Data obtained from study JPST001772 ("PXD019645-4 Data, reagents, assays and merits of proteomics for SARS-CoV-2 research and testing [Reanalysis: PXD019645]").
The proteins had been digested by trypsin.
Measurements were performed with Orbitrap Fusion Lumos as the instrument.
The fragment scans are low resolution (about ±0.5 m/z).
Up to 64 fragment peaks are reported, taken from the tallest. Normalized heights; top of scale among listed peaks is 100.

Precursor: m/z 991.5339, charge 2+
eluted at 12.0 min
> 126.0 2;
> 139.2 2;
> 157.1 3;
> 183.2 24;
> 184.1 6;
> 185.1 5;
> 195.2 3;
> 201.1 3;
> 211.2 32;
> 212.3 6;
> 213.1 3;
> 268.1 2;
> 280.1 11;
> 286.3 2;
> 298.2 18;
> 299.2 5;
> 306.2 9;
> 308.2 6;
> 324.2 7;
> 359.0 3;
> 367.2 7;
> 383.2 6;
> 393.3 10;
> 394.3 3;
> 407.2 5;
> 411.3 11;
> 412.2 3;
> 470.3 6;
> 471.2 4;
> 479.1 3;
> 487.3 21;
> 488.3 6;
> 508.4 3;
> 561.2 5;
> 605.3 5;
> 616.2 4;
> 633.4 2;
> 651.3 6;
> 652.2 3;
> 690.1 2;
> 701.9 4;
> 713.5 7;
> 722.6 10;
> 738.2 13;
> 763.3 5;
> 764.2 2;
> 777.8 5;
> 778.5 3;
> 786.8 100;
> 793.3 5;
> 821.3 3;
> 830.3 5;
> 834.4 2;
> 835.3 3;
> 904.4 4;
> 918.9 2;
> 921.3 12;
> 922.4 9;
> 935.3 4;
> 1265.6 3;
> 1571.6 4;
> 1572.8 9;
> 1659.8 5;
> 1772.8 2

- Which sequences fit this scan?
  LPLSPPLVEDSAFEPSRK (0.99)

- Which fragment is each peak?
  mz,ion
183.2,a2+
211.2,b2+
286.3,y2-NH3+
306.2,b3-H2O+
324.2,b3+
383.2,a4+
393.3,b4-H2O+
394.3,b4-H2O+ 13C
411.3,b4+
412.2,b4+ 13C
470.3,y4-NH3+
487.3,y4+
488.3,y4+ 13C
508.4,b5+
605.3,b6+
616.2,y5+
738.2,y13++
763.3,y6+
764.2,y6+ 13C
786.8,y14++
834.4,y7+
904.4,y8-NH3+
921.3,y8+
1571.6,y14+

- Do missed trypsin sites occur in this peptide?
  Missed sites: 1, after R17.

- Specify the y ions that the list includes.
  y4, y5, y6, y7, y8, y13 and y14.